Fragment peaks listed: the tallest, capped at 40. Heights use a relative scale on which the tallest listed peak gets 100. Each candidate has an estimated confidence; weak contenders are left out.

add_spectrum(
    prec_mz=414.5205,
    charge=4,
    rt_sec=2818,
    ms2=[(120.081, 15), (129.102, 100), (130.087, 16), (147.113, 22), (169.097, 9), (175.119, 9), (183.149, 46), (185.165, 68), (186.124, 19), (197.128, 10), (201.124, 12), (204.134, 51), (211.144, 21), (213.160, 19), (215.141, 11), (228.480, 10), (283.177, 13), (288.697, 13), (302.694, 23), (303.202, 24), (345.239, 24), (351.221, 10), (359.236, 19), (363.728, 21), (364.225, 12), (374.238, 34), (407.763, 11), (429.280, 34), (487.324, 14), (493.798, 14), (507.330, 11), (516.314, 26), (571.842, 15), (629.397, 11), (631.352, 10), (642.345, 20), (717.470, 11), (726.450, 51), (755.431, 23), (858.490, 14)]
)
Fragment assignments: no assignments
Top hit: not identified
Measured neutral mass: 1654.053 Da
Several fragments fit a peptide of similar m/z: VGVKEELLAVGK, charge 3, m/z 414.59; its peaks: 147.11 -> y1, 204.13 -> y2, 303.20 -> y3, 374.24 -> y4, 487.32 -> y5, 642.35 -> b6, 755.43 -> b7, 858.49 -> y8

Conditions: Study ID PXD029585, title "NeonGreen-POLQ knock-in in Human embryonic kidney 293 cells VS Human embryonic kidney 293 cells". Organism: Homo sapiens. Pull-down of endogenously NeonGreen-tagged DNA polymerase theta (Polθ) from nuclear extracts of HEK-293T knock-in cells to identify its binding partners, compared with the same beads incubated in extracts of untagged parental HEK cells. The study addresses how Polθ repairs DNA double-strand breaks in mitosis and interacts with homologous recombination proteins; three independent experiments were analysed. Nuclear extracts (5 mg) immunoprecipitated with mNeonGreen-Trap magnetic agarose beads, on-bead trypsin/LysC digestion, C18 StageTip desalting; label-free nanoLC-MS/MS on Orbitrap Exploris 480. Sample details: strain: HEK-293T; material: nuclear extract; extract: mNeonGreen-Trap immunoprecipitation. Proteins were cut into peptides with trypsin. Fragment spectra were generated by HCD and measured on Orbitrap Exploris 480.